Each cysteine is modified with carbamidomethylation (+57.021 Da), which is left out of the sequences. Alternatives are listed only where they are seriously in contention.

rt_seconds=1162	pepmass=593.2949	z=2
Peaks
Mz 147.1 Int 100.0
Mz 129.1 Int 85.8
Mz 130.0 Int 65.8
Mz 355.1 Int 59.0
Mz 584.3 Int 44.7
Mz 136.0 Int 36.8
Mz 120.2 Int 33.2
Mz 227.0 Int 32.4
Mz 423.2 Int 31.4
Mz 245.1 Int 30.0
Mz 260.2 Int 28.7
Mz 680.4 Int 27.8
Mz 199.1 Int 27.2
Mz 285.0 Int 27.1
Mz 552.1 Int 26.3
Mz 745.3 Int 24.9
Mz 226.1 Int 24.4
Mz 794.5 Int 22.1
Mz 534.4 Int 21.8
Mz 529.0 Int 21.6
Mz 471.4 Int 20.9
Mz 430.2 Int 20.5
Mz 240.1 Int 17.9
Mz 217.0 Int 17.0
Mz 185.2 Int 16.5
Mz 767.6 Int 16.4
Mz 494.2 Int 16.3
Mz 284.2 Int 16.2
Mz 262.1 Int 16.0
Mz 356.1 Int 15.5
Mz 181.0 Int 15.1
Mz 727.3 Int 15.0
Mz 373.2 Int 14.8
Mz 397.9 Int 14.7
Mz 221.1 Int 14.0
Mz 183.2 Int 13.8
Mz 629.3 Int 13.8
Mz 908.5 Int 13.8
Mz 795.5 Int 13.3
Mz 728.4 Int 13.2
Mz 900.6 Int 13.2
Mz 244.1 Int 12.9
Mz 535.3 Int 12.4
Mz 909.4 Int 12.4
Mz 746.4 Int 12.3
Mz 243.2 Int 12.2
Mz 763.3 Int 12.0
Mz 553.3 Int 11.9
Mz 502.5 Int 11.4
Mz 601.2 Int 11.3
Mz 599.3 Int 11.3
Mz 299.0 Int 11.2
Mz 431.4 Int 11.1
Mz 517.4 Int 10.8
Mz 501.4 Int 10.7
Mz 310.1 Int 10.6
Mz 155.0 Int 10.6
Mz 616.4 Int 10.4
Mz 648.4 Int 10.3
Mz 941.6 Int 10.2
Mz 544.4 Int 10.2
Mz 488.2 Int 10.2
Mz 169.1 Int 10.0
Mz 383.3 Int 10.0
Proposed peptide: EDFNKEYLK, confident, 99%
Matched intensity: 50%
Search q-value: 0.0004
Neutral mass: 1184.575 Da
Residues whose order the peaks leave open: E1-D2
Matched peaks: imm. F at 120.2, y1-H2O at 129.1, imm. Y at 136.0, y1 at 147.1, a2 at 217.0, b2-H2O at 227.0, y2-NH3 at 243.2, b2 at 245.1, y2 at 260.2, y6++ at 397.9, y3 at 423.2, y7++ at 471.4, b4-H2O at 488.2, y4 at 552.1, y4 M+1 at 553.3, precursor-H2O++ at 584.3, y5 at 680.4, b6-H2O at 745.3, b6-H2O M+1 at 746.4, b6 at 763.3, y6 at 794.5, y6 M+1 at 795.5, b7-H2O at 908.5, y7 at 941.6

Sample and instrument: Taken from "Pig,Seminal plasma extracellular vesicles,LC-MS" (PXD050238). Sample: Sus scrofa domesticus. The sample: strain: Yorkshire; material: seminal plasma extracellular vesicles; extract: ultracentrifugation-isolated vesicles, urea lysis, FASP trypsin digest. Protease for the digest: trypsin. MS/MS on Orbitrap Fusion, fragmentation by HCD. Fragment m/z values are accurate only to about 0.5.